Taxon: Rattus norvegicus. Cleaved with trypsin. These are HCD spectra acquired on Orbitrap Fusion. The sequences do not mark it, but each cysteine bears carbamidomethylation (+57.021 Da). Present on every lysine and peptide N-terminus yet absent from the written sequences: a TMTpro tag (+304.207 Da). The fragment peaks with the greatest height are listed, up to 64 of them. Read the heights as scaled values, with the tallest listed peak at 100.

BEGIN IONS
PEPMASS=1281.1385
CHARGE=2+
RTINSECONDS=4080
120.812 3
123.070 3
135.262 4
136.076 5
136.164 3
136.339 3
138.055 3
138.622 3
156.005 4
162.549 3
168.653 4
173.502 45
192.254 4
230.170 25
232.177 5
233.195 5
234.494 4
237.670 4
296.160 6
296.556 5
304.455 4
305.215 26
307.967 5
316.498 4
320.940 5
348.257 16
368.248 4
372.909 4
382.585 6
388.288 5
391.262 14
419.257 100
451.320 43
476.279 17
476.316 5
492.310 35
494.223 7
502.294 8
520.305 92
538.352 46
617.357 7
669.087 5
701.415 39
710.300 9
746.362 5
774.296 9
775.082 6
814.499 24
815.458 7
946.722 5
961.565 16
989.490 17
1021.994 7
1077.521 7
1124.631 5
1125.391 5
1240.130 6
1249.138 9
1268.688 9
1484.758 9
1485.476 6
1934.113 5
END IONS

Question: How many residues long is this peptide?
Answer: 17 residues.

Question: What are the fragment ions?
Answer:
451.32	y1 +K
538.35	y2 +S
701.42	y3 +Y
814.50	y4 +L
961.57	y5 +F
1124.63	y6 +Y
1268.69	y8 +GS
1484.76	y10 +TD
419.26	b1 +N
520.31	b2 +T
617.36	b3 +P
815.46	b5 +PT
1077.52	b7 +M(ox)D
502.29	b2-H2O
391.26	a1
492.31	a2
1249.14	precursor-CH4SO^2
296.16	int. TPP
136.08	Y immonium
305.22	tag ion

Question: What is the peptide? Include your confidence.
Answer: {"NTPPTM(ox)DTDGSYFLYSK": "99%"}